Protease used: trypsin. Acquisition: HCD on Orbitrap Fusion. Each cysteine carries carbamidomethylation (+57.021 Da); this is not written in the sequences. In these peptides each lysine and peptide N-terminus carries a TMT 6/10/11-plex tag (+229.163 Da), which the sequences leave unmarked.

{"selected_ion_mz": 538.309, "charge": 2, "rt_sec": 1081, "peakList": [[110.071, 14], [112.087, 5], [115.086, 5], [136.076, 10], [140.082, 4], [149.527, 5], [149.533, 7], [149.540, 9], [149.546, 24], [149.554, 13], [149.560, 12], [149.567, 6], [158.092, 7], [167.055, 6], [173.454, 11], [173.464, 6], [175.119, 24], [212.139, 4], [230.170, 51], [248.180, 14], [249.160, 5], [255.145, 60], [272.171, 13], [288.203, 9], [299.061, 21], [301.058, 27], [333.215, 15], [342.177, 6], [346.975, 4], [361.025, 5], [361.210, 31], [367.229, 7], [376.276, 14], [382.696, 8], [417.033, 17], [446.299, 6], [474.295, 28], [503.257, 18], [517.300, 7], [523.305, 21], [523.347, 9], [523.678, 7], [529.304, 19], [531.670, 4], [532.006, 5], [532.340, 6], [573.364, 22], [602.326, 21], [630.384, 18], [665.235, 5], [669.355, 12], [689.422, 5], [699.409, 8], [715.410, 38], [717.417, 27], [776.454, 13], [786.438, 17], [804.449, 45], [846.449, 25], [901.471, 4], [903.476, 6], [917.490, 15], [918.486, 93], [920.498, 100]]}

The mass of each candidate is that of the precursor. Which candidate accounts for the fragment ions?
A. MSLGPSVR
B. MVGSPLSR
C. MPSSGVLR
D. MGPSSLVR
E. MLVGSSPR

Option: E; peptide: MLVGSSPR.

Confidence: secure
Marked peaks:
112.087: imm(R-NH3)
158.092: y1-NH3+
175.119: y1+
230.170: whole tag
255.145: y2-NH3+
272.171: y2+
333.215: a1+
342.177: y3-NH3+
361.210: b1+
446.299: a2+
474.295: b2+
503.257: y5+
529.304: precursor-H2O++
573.364: b3+
602.326: y6+
630.384: b4+
689.422: a5+
699.409: b5-H2O+
715.410: y7+
717.417: b5+
776.454: a6+
786.438: b6-H2O+
804.449: b6+